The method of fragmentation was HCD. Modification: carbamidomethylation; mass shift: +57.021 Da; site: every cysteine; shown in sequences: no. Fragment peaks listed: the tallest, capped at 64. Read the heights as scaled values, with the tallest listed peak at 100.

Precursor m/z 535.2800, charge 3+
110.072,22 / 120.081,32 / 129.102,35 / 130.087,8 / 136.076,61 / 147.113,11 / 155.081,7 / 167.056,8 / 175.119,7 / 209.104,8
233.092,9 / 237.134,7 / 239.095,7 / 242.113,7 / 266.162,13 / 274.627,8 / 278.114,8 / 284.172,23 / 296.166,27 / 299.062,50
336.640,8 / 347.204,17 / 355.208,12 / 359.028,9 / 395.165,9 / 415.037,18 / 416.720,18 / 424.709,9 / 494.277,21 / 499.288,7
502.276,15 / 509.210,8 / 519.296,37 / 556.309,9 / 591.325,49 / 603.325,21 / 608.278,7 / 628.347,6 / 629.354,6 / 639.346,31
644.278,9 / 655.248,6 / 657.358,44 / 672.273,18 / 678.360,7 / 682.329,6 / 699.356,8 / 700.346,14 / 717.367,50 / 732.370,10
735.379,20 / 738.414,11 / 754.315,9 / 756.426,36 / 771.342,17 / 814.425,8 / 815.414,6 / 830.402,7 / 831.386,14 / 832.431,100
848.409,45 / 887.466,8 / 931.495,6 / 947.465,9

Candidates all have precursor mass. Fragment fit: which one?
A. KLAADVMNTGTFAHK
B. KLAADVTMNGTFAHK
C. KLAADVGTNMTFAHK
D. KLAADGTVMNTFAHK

(D)
Matching the b and y ions to the spectrum gives 6 for A, 6 for B, 9 for C and 13 for D.

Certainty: near certain
Peak annotations: {"H immonium": 110.072, "F immonium": 120.081, "y1-18": 129.102, "y1-17": 130.087, "y1": 147.113, "y2-18": 266.162, "y2": 284.172, "y3": 355.208, "y7^2": 424.709, "b5": 499.288, "y4": 502.276, "b6": 556.309, "y5": 603.325, "b7-18": 639.346, "b7": 657.358, "y6-18": 699.356, "y6-17": 700.346, "y6": 717.367, "b8-18": 738.414, "b8": 756.426, "y7-18": 830.402, "y7-17": 831.386, "y7": 848.409, "b9": 887.466}
Probably mixed in: YNEQHVPGSPFTAR (3+, m/z 534.93): y1 175.119, b2 278.114, y3 347.204, y5 591.325, b5 672.273, y6 678.360, y7 735.379, b6 771.342, y8 832.431, y9 931.495